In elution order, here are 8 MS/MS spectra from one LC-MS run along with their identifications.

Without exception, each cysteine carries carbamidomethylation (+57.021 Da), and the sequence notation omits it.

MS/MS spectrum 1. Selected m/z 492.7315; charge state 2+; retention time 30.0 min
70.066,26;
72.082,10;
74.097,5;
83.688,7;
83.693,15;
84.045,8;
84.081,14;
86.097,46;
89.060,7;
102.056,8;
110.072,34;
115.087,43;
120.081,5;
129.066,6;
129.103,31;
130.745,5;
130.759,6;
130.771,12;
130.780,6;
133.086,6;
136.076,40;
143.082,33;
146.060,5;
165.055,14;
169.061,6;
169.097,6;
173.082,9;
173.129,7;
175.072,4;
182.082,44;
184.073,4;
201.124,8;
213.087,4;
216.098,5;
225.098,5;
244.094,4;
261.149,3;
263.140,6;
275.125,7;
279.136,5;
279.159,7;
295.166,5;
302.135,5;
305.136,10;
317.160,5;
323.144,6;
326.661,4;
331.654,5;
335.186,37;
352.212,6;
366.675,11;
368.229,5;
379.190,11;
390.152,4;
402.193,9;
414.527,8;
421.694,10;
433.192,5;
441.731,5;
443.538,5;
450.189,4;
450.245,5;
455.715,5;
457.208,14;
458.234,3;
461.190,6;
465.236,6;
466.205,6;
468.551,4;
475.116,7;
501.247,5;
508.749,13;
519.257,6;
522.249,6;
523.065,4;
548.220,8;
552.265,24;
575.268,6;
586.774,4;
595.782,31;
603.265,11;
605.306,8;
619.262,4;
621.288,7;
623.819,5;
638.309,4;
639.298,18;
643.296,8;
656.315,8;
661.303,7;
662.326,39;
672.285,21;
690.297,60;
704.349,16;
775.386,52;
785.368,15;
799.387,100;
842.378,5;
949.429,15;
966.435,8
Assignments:
182.082 → y1
295.166 → y2
519.257 → y4
656.315 → y5
842.378 → y7
421.694 → y7^2+
457.208 → y8^2+
143.082 → b2
466.205 → b5
603.265 → b6
302.135 → b6^2+
690.297 → b7
402.193 → b8^2+
501.247 → y4-18
638.309 → y5-18
672.285 → b7-18
785.368 → b8-18
115.087 → a2
575.268 → a6
390.152 → int(DHH)
461.190 → int(ADHH)
86.097 → L/I immonium
110.072 → H immonium
136.076 → Y immonium
Candidates:
1. AAADHHSLY (very high)
Measured neutral mass: 983.448 Da

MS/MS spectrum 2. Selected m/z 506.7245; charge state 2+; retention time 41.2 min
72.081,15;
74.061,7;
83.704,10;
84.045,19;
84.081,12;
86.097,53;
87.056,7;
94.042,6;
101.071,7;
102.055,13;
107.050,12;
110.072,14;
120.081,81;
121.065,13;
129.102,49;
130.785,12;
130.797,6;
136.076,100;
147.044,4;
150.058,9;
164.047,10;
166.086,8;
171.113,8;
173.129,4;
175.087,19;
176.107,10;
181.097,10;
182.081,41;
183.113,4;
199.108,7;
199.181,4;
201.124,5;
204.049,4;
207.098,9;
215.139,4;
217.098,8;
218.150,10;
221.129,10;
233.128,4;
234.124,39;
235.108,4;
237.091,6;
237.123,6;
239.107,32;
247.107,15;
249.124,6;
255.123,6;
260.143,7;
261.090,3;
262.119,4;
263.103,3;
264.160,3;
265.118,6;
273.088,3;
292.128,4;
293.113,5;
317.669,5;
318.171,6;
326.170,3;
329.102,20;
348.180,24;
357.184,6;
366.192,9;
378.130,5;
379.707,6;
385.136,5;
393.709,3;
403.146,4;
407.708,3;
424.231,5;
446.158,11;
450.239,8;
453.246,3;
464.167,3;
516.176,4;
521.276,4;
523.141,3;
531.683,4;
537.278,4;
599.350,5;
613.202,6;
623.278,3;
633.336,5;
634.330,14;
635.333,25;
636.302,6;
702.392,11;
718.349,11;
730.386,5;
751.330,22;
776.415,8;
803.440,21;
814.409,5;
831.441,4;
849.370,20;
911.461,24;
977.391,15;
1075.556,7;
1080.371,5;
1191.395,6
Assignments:
218.150 → y2
450.239 → y4
521.276 → y5
636.302 → y6
751.330 → y7
262.119 → b2
201.124 → y2-17
87.056 → a1
234.124 → a2
74.061 → T immonium
84.081 → K-17 immonium
120.081 → F immonium
Candidates:
1. NFDDATMKA (very high)
Measured neutral mass: 1011.434 Da

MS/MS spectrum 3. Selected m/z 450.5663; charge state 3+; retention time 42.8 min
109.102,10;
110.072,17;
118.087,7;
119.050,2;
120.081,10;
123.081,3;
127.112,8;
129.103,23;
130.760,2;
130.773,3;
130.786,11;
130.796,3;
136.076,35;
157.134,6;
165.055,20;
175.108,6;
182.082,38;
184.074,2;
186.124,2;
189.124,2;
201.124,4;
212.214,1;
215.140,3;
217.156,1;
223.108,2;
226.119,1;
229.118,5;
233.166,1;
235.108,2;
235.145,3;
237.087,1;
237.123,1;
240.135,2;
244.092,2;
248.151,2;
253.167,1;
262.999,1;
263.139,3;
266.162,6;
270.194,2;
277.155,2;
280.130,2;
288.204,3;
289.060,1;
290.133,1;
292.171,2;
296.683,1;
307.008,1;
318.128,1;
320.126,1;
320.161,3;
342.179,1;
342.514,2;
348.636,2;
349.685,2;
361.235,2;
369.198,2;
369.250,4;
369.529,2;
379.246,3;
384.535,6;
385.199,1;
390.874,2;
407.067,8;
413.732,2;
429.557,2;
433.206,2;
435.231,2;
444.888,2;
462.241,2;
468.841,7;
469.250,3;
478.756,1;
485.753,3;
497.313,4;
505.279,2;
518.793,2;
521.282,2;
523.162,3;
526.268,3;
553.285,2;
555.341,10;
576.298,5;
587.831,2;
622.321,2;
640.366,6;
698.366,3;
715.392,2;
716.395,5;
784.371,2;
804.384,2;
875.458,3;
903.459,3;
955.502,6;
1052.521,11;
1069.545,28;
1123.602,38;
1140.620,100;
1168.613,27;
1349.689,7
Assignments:
182.082 → y1
266.162 → b2
379.246 → b3
292.171 → b5^2+
698.366 → b6
349.685 → b6^2+
413.732 → b7^2+
955.502 → b8
1069.545 → b9
1168.613 → b10
263.139 → y2-18
248.151 → b2-18
361.235 → b3-18
469.250 → b8-18^2+
1052.521 → b9-17
526.268 → b9-18^2+
576.298 → b10-17^2+
1140.620 → a10
444.888 → parent-17^3+
1349.689 → parent
320.126 → int(GFD)
433.206 → int(LGFD)
110.072 → H immonium
120.081 → F immonium
136.076 → Y immonium
Candidates:
1. HKLGFDKENVY (very high)
Measured neutral mass: 1348.677 Da

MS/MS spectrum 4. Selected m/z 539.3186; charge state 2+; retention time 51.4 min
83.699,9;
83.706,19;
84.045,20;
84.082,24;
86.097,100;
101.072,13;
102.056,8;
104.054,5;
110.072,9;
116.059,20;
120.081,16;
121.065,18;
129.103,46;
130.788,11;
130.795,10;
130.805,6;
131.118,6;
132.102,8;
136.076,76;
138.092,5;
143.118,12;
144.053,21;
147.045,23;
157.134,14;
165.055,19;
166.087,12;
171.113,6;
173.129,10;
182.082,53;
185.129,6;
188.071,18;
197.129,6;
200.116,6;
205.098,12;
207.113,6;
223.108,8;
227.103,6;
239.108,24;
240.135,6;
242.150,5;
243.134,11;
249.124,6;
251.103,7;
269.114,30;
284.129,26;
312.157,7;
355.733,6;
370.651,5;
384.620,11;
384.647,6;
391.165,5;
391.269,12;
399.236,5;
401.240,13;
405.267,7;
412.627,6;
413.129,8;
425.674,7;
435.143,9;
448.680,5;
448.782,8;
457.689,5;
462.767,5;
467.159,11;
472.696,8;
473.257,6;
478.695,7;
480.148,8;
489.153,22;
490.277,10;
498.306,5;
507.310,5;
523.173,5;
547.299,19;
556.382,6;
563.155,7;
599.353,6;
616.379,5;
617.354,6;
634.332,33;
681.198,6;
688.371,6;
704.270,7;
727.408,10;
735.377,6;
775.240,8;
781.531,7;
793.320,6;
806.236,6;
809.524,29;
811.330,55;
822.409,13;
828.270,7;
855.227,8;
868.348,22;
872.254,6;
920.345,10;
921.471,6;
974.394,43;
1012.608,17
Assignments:
182.082 → y1
269.114 → y2
556.382 → b5
355.733 → b7^2+
809.524 → b8
405.267 → b8^2+
448.782 → b9^2+
251.103 → y2-18
781.531 → a8
84.082 → K-17 immonium
86.097 → L/I immonium
136.076 → Y immonium
Candidates:
1. KKVSLGPVSY (high)
Measured neutral mass: 1076.623 Da

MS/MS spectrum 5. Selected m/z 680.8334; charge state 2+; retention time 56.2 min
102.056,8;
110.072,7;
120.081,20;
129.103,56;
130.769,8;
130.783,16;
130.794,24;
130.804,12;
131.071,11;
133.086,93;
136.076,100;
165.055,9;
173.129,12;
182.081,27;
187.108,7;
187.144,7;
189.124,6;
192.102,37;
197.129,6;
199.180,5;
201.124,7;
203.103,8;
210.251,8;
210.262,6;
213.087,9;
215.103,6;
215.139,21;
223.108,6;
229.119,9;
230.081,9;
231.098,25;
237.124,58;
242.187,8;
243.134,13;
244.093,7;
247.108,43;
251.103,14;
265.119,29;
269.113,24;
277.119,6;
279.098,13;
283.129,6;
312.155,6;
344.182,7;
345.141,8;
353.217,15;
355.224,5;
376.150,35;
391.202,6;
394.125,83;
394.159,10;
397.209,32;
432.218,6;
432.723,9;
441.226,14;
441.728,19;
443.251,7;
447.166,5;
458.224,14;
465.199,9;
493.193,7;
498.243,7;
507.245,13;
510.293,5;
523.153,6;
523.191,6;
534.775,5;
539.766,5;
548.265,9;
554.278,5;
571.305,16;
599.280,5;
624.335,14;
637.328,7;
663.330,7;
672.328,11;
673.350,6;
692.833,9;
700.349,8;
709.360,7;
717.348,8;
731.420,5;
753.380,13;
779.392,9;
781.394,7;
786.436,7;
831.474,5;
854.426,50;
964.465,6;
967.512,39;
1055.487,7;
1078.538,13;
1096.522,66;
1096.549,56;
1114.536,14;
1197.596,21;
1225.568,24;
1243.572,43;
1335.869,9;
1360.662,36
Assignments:
182.081 → y1
269.113 → y2
397.209 → y3
510.293 → y4
624.335 → y5
753.380 → y6
854.426 → y7
967.512 → y8
1096.549 → y9
1197.596 → y10
265.119 → b2
394.159 → b3
507.245 → b4
964.465 → b8
251.103 → y2-18
1078.538 → y9-18
247.108 → b2-18
376.150 → b3-18
237.124 → a2
672.328 → parent-17^2+
1360.662 → parent
344.182 → int(TEL)
345.141 → int(TEN)
458.224 → int(LTEN)
102.056 → E immonium
136.076 → Y immonium
Candidates:
1. YTELTENLKSY (very high)
Measured neutral mass: 1359.652 Da

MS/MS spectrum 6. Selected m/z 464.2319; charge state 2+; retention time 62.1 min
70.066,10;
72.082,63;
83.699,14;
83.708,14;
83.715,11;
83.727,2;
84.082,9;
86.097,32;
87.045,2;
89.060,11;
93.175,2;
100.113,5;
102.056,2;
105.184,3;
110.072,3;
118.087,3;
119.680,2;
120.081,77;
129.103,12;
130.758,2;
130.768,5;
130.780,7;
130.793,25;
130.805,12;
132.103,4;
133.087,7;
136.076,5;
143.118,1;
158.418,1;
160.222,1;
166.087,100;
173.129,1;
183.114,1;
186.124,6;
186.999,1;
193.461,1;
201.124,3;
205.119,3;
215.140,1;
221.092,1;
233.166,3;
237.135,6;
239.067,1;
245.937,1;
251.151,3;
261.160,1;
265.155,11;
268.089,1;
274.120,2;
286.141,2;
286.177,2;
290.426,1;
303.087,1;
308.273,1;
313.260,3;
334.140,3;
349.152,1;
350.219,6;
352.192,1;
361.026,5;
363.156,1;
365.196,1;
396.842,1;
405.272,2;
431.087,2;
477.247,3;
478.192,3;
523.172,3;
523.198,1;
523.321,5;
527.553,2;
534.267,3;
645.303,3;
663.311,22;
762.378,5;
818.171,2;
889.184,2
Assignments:
166.087 → y1
265.155 → y2
186.124 → b2
477.247 → b5
534.267 → b6
663.311 → b7
762.378 → b8
645.303 → b7-18
286.141 → int(GEV)
334.140 → int(FGE)
349.152 → int(GSFG)
72.082 → V immonium
84.082 → K-17 immonium
102.056 → E immonium
120.081 → F immonium
Candidates:
1. GKGSFGEVF (high)
Measured neutral mass: 926.449 Da

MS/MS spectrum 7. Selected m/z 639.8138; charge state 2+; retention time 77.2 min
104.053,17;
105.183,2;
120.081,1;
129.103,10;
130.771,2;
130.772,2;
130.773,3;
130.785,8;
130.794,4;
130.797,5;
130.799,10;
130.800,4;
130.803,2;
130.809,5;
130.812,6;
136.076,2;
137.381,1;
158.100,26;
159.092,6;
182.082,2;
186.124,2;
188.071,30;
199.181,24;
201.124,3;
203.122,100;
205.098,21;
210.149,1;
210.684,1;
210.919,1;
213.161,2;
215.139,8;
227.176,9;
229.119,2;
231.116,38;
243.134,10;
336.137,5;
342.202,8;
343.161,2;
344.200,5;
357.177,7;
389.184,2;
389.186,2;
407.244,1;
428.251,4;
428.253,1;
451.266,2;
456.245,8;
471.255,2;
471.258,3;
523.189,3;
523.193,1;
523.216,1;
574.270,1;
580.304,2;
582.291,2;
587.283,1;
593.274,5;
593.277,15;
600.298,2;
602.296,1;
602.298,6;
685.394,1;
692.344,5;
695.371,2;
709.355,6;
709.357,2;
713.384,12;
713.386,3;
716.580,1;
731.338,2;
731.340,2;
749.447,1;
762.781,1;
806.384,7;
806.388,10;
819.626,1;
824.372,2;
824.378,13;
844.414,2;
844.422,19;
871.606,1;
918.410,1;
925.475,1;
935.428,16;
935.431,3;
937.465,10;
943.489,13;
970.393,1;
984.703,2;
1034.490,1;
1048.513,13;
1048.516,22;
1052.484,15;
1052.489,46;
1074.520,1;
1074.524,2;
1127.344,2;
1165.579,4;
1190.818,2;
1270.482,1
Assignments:
205.098 → y1
336.137 → y2
593.274 → y4
692.344 → y5
806.388 → y6
935.428 → y7
1048.513 → y8
231.116 → b2
344.200 → b3
587.283 → b5
943.489 → b8
1074.524 → b9
918.410 → y7-17
925.475 → b8-18
203.122 → a2
342.202 → int(VLE)
343.161 → int(ENV)
357.177 → int(LEN)
389.186 → int(KEM)
456.245 → int(VLEN)
471.255 → int(ENVK)
104.053 → M immonium
159.092 → W immonium
Candidates:
1. MVLENVKEMW (very high)
Measured neutral mass: 1277.613 Da

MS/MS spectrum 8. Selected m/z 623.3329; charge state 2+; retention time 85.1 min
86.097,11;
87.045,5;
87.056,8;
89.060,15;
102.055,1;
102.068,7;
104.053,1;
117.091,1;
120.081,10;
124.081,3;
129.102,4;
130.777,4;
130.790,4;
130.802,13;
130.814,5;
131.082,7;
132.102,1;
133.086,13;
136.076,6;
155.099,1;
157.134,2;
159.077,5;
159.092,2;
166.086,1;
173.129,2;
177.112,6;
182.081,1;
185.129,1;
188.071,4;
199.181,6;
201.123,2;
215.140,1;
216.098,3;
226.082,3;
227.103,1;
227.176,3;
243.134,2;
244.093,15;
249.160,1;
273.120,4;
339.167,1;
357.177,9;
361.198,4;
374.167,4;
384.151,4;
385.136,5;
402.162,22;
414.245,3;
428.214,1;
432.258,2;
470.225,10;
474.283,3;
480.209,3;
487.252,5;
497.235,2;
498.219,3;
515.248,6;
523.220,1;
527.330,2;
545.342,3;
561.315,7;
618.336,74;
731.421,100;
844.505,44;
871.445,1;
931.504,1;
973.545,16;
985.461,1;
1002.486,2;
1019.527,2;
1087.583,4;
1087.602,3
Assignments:
361.198 → y2
474.283 → y3
561.315 → y4
618.336 → y5
731.421 → y6
844.505 → y7
973.545 → y8
1087.583 → y9
159.077 → b2
273.120 → b3
402.162 → b4
515.248 → b5
414.245 → y7-17^2+
384.151 → b4-18
385.136 → b4-17
497.235 → b5-18
498.219 → b5-17
131.082 → a2
374.167 → a4
487.252 → a5
173.129 → int(SL-28)
199.181 → int(IL-28)
201.123 → int(SL)
215.140 → int(EI-28)
216.098 → int(NE-28)
226.082 → int(NE-18)
227.176 → int(IL)
243.134 → int(EI)
244.093 → int(NE)
339.167 → int(NEI-18)
357.177 → int(NEI)
428.214 → int(ANEI)
86.097 → L/I immonium
87.056 → N immonium
102.055 → E immonium
159.092 → W immonium
Candidates:
1. SANEILGSLRW (very high)
Measured neutral mass: 1244.651 Da

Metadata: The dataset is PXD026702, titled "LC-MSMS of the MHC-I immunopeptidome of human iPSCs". The sample analysed here came from Homo sapiens. Sample details: strain: Fibro-iPSC; material: cells; treatment: interferon gamma; dose: 40 ng/mL; time: 72 hours; extract: MHC class I immunoprecipitation (W6/32). Digestion: none; peptides measured without protease treatment. Instrument = Q Exactive HF.